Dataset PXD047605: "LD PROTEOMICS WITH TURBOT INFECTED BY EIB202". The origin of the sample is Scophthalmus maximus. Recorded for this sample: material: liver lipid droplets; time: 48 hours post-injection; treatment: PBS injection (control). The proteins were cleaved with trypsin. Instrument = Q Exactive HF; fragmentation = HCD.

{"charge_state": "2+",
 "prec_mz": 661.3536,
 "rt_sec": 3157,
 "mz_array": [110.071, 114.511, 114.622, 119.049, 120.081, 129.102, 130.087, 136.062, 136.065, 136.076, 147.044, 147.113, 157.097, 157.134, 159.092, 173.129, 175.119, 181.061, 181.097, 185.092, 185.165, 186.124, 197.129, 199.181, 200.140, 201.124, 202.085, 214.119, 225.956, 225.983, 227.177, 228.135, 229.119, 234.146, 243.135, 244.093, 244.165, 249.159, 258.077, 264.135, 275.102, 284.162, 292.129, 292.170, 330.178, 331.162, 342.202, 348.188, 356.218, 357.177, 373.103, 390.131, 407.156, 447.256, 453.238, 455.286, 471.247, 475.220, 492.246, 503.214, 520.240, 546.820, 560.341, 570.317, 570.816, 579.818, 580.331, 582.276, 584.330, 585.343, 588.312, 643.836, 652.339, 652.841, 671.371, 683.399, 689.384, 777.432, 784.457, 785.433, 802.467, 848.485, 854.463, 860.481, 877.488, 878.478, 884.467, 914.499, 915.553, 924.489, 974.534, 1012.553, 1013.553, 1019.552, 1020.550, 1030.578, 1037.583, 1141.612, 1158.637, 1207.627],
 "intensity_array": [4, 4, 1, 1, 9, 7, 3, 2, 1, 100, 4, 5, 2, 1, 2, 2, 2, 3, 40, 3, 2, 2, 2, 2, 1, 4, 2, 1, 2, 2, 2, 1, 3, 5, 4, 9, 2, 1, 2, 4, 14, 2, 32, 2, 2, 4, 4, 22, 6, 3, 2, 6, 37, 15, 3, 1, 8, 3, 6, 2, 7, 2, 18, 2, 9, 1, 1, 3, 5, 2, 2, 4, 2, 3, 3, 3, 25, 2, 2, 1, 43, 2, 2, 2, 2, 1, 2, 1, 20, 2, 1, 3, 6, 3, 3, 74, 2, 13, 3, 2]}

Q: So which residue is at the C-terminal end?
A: Lysine, i.e. K.

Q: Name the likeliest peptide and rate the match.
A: YQDILELVNSK
Match confidence: 99%

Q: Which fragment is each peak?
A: y_1-H2O at 129.102, y_1-NH3 at 130.087, imm. Y at 136.076, y_1 at 147.113, internal-VN-CO at 186.124, internal-IL-CO at 199.181, internal-DI-CO at 201.124, internal-VN at 214.119, internal-IL at 227.177, internal-DI at 229.119, y_2 at 234.146, internal-LE at 243.135, internal-QD at 244.093, a_2 at 264.135, b_2-NH3 at 275.102, b_2 at 292.129, y_3-H2O at 330.178, y_3-NH3 at 331.162, internal-DIL at 342.202, y_3 at 348.188, internal-ILE at 356.218, internal-QDI at 357.177, b_3-NH3 at 390.131, b_3 at 407.156, y_4 at 447.256, internal-LELV at 455.286, internal-DILE at 471.247, a_4 at 492.246, b_4-NH3 at 503.214, b_4 at 520.240, y_5 at 560.341, y_10-H2O²⁺ at 570.816, y_10²⁺ at 579.818, precursor-NH3²⁺ at 652.841, y_6-H2O at 671.371, y_6 at 689.384, y_7-H2O at 784.457, y_7-NH3 at 785.433, y_7 at 802.467, y_8 at 915.553, y_9-NH3 at 1013.553, y_9 at 1030.578, y_10-NH3 at 1141.612, y_10 at 1158.637

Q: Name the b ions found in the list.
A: b2, b3 and b4.

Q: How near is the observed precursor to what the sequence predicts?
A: theoretical_mz=661.3535; error=+0.1 ppm.

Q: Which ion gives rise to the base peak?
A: m/z 136.076: imm. Y, the immonium ion of tyrosine.